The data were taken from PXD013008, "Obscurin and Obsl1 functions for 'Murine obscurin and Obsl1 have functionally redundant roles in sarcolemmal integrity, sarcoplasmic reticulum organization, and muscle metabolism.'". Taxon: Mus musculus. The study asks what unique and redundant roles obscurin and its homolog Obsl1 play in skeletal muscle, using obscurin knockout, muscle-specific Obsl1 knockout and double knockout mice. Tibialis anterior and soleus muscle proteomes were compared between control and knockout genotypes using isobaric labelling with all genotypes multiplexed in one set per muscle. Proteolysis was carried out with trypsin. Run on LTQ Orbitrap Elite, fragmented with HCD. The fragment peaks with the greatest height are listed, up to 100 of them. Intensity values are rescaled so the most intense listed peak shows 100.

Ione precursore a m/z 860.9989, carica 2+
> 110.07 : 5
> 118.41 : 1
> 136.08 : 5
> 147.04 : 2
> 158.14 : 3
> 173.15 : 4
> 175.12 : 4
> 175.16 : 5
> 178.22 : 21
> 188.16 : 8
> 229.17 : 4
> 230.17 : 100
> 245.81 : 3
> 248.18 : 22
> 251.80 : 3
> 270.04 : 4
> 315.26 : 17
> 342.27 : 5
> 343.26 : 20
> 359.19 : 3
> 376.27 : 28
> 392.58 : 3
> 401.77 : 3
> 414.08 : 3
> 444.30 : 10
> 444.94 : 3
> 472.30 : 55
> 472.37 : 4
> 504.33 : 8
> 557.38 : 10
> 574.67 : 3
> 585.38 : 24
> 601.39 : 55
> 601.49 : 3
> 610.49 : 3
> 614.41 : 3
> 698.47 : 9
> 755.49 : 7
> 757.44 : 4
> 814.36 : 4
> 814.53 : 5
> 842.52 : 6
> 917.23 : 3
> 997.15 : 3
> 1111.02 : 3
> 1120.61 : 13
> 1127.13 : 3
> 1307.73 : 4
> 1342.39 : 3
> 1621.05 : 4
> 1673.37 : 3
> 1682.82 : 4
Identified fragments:
376.27 y1
504.33 y2
601.39 y3
343.26 b1
472.30 b2
585.38 b3
698.47 b4
755.49 b5
842.52 b6
1120.61 b8
315.26 a1
444.30 a2
557.38 a3
814.53 a6
136.08 imm Y
230.17 tag ion
Candidate peptides:
  [+229.1629]-IELLGSYDPQK[+229.1629]: 99%
PTMs: a TMT 6/10/11-plex tag on the N-terminus and a TMT 6/10/11-plex tag on K11; Formula: C73[13C]8H131N15[15N]2O23; Precursor error: +1.1 ppm; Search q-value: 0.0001; Protein: Low molecular weight phosphotyrosine protein phosphatase (Acp1, Q9D358); Order not fixed by the main ion series: Y7-D8